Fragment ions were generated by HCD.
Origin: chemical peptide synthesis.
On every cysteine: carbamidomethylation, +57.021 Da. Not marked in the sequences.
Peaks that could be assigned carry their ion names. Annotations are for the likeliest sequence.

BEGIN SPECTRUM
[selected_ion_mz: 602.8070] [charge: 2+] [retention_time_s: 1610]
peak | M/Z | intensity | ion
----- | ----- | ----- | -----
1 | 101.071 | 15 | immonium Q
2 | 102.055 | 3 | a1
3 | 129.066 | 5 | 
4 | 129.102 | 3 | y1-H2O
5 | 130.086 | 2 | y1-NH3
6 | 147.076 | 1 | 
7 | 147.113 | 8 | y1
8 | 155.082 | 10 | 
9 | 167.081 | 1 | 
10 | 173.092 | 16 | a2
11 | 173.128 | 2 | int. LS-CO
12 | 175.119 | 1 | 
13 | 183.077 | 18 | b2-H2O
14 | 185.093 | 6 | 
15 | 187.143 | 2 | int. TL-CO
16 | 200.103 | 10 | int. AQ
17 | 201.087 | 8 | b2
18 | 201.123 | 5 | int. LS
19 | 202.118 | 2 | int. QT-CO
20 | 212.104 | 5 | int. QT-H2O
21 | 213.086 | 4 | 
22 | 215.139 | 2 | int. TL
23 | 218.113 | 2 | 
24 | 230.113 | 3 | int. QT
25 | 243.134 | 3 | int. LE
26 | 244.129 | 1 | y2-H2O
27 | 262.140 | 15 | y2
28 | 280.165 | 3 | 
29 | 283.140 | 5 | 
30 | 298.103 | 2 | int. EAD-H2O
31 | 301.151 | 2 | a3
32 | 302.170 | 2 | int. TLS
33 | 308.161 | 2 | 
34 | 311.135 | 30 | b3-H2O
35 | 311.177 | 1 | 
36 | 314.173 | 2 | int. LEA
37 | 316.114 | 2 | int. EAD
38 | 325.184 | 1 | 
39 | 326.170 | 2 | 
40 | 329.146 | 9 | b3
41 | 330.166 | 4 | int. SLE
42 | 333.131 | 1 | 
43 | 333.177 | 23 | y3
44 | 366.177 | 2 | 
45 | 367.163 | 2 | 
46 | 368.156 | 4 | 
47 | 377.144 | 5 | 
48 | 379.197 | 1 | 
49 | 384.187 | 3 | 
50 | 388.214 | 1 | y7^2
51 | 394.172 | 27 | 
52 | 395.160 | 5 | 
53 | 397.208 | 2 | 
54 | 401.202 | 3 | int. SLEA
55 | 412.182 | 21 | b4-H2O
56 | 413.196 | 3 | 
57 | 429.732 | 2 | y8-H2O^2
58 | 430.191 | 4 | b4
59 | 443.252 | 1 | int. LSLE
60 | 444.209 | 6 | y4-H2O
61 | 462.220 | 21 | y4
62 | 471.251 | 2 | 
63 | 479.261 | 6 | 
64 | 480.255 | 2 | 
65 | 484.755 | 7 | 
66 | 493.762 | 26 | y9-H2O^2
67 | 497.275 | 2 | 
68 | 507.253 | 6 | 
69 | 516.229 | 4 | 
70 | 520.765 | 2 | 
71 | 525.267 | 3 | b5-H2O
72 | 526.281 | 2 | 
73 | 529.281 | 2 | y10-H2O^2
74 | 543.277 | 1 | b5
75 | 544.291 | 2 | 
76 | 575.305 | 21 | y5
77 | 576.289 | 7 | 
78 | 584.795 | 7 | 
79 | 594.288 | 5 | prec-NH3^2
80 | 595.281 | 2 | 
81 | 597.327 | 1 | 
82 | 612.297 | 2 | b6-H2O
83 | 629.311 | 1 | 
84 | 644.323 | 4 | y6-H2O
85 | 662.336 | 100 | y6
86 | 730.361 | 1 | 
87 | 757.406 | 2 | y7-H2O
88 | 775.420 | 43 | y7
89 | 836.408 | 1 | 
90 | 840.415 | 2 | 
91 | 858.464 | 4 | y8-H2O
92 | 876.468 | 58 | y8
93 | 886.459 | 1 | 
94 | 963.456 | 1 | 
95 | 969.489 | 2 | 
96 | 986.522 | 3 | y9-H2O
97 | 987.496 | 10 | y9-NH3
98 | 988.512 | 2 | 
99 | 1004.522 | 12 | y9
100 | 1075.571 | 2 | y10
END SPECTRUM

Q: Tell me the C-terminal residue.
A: The residue is lysine (K).

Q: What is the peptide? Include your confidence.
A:
  EAQTLSLEADK (confidence 0.99)

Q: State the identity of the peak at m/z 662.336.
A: That peak, m/z 662.336, is y6: the last 6 residues (SLEADK), charge 1+.

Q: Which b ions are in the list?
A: b2, b3, b4 and b5.

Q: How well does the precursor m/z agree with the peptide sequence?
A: The m/z calculates to 602.8064, so the error is +1.0 ppm.